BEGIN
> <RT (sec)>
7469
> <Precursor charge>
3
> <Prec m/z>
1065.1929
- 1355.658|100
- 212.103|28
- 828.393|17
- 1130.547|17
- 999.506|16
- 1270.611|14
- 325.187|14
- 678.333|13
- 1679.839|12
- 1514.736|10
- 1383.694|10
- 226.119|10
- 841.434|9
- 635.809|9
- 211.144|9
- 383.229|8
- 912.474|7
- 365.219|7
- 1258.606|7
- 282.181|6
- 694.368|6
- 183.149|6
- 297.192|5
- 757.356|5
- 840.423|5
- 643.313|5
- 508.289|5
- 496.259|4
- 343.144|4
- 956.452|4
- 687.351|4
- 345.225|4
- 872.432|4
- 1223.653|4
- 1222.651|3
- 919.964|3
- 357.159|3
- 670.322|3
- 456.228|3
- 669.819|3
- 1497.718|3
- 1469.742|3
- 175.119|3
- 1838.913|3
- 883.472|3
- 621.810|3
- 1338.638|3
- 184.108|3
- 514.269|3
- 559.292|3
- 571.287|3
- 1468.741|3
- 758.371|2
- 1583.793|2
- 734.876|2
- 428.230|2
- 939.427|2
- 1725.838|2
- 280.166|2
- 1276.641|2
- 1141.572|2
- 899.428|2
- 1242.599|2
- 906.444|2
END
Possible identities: {"(+26.02)-IAATMENAQKGEIMPNIPQMSAFWYAVR": 0.90}
Modified residues: an acetaldehyde adduct on the N-terminus | Mass error: +0.3 ppm | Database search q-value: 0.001 | Protein: Maltose/maltodextrin-binding periplasmic protein (malE, P0AEX9) | Species: Escherichia coli | Neutral mass: 3192.557 Da | Order not shown by the fragments: I1-A2, K10-G11, P15-N16, A26-V27
Ions assigned: 1355.658 (y11+), 212.103 (int(PN)), 828.393 (b8+), 1130.547 (y9+), 999.506 (y8+), 1270.611 (b12+), 325.187 (int(PNI)), 678.333 (y11++), 1679.839 (y14+), 1514.736 (b14+), 1383.694 (b13+), 226.119 (int(PQ)), 841.434 (y6+), 635.809 (b12++), 211.144 (b2+), 383.229 (b4+), 912.474 (y7+), 365.219 (b4-H2O+), 1258.606 (y10+), 282.181 (b3+), 694.368 (y5+), 183.149 (a2+), 757.356 (b7+), 840.423 (y14++), 643.313 (b6+), 508.289 (y4+), 496.259 (b5-H2O+), 343.144 (int(MPN)), 956.452 (b9+), 345.225 (y3+), 919.964 (b17++), 357.159 (int(PQM)), 670.322 (y11-NH3++ isotope), 456.228 (int(IMPN)), 669.819 (y11-NH3++), 1497.718 (b14-NH3+), 1469.742 (y12+ isotope), 175.119 (y1+), 1838.913 (b17+), 1338.638 (y11-NH3+), 184.108 (int(PN-CO)), 514.269 (b5+), 571.287 (b11++), 1468.741 (y12+), 734.876 (y12++), 939.427 (b9-NH3+), 1725.838 (b16+), 1141.572 (b11+)

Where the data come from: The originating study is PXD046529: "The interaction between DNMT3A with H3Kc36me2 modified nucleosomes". The sample under study is from Homo sapiens. Conditions of this sample: material: recombinant DNMT3A1 (1-427) in complex with H3Kc36me2 nucleosomes; treatment: EDC/sulfo-NHS cross-linking; extract: gel bands above DNMT3A1 1-427, tryptic digest. Protease: trypsin. Run on Orbitrap Fusion Lumos.